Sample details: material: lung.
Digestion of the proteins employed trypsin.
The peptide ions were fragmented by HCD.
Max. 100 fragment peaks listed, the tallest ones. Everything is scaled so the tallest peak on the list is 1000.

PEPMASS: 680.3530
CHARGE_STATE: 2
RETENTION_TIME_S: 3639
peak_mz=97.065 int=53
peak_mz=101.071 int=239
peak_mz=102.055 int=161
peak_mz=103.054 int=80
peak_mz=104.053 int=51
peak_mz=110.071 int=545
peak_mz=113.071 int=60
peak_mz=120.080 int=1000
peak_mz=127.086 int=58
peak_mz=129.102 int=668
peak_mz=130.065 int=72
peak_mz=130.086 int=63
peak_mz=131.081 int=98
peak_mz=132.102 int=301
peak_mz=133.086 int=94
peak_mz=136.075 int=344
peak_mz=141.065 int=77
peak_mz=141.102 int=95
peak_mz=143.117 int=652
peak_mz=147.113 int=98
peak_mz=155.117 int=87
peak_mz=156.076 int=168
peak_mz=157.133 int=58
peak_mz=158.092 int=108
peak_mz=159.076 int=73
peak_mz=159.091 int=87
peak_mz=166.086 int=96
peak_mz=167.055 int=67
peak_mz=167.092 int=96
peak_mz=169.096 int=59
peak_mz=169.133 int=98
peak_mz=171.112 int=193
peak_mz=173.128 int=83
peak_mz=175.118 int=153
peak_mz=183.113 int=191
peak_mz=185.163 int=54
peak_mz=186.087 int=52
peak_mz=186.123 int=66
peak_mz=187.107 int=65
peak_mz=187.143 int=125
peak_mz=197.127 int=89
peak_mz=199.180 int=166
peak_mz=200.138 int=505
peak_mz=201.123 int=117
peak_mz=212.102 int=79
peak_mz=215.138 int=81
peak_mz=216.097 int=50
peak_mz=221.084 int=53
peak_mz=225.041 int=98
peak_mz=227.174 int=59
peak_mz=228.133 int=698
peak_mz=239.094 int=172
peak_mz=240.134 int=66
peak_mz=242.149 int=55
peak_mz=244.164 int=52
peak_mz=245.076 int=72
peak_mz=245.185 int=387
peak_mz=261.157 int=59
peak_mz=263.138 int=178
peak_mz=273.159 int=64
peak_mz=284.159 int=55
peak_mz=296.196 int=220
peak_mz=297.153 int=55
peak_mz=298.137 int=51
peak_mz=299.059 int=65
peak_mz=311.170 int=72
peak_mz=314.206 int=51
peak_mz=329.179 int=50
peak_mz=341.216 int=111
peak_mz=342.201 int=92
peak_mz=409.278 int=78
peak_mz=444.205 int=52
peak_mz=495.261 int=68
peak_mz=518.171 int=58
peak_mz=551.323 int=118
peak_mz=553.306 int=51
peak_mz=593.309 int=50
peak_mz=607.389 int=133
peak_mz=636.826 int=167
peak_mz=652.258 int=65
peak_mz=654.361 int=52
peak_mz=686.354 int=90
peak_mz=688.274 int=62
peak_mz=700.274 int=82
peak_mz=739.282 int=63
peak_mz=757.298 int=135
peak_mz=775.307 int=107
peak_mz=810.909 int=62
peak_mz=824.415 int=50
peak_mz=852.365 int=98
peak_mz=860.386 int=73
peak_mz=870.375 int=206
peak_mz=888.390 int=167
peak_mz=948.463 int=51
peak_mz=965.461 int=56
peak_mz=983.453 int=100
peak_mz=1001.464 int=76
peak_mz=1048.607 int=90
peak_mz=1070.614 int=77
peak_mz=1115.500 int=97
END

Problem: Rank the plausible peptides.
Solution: GLGTDEDSILNLL
Reliability: almost certain

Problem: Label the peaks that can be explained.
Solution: 228.133 b3, 143.117 a2, 200.138 a3, 245.185 y2, 132.102 y1, 296.196 int. SIL-H2O, 870.375 b9-H2O, 171.112 b2, 888.390 b9, 102.055 immonium E, 757.298 b8-H2O, 341.216 y3-H2O, 775.307 b8, 983.453 b10-H2O, 1115.500 b11, 342.201 y3-NH3, 1001.464 b10, 311.170 b4-H2O, 688.274 b7, 227.174 y2-H2O, 444.205 b5, 314.206 int. SIL, 329.179 b4

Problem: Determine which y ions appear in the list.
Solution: y1 and y2.